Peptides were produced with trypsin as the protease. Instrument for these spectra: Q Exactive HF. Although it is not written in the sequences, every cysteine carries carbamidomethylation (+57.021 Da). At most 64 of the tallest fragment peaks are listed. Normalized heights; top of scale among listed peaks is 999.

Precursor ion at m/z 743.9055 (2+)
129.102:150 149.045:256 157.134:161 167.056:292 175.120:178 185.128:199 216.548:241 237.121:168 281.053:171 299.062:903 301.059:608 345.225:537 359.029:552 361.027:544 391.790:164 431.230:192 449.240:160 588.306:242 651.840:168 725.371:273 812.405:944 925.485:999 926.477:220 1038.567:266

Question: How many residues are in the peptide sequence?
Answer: It has 14 residues.

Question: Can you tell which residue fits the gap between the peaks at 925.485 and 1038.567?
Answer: Taking the difference yields 113.082, in agreement with leucine or isoleucine (L/I), residue mass 113.084.

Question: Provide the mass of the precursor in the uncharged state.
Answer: Mass (neutral) 1485.796 Da, computed as (m/z − 1.00728) × 2.

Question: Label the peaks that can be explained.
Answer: y1+ at 175.120, y3+ at 345.225, y6+ at 588.306, y7+ at 725.371, y8+ at 812.405, y9+ at 925.485, y10+ at 1038.567, y12++ at 651.840, b2+ at 185.128, b4+ at 449.240, b4-H2O+ at 431.230, a2+ at 157.134

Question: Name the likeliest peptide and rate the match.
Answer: ALTYILSHGADGLR (0.99)

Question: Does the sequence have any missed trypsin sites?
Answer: The peptide contains none.

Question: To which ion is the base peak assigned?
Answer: mz=925.485; ion=y9+; description=the last 9 residues (LSHGADGLR), charge 1+